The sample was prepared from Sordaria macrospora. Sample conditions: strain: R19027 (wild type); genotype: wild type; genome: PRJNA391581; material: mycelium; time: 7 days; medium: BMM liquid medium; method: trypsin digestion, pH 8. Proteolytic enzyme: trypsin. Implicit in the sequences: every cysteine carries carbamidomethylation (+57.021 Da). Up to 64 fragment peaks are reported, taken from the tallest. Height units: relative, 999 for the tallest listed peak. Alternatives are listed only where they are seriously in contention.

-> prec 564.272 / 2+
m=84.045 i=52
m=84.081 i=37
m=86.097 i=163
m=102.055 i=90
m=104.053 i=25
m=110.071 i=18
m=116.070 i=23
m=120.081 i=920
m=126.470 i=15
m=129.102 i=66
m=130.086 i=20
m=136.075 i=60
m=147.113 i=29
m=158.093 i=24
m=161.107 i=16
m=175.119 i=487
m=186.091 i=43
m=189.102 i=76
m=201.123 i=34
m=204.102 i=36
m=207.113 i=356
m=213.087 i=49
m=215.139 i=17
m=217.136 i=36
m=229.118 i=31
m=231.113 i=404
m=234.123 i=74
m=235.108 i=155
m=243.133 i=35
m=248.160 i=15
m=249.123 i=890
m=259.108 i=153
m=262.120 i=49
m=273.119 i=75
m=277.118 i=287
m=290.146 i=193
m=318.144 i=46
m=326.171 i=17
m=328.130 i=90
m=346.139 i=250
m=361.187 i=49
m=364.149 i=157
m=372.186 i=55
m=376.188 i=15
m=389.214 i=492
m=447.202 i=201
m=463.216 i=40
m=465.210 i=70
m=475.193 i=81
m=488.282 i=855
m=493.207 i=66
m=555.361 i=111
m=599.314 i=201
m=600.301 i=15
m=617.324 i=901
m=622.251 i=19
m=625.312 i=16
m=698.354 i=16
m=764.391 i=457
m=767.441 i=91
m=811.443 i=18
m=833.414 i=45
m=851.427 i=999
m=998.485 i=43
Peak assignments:
* 84.045 = E-H2O immonium
* 102.055 = a1
* 120.081 = F immonium
* 158.093 = y1-NH3
* 175.119 = y1
* 201.123 = EV-CO internal
* 207.113 = FS-CO internal
* 229.118 = EV internal
* 235.108 = FS internal
* 249.123 = a2
* 259.108 = b2-H2O
* 273.119 = y2-NH3
* 277.118 = b2
* 290.146 = y2
* 346.139 = b3-H2O
* 364.149 = b3
* 372.186 = y3-NH3
* 376.188 = FEV internal
* 389.214 = y3
* 463.216 = SFEV internal
* 488.282 = y4
* 493.207 = b4-H2O
* 599.314 = y5-H2O
* 600.301 = y5-NH3
* 617.324 = y5
* 622.251 = b5-H2O
* 764.391 = y6
* 833.414 = y7-H2O
* 851.427 = y7
* 998.485 = y8
Assignment: EFSFEVVDR
Match confidence: secure
Not ruled out: none
Chemical formula: C51H74N12O17
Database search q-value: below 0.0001
Measured neutral mass: 1126.529 Da
Order not fixed by the main ion series: none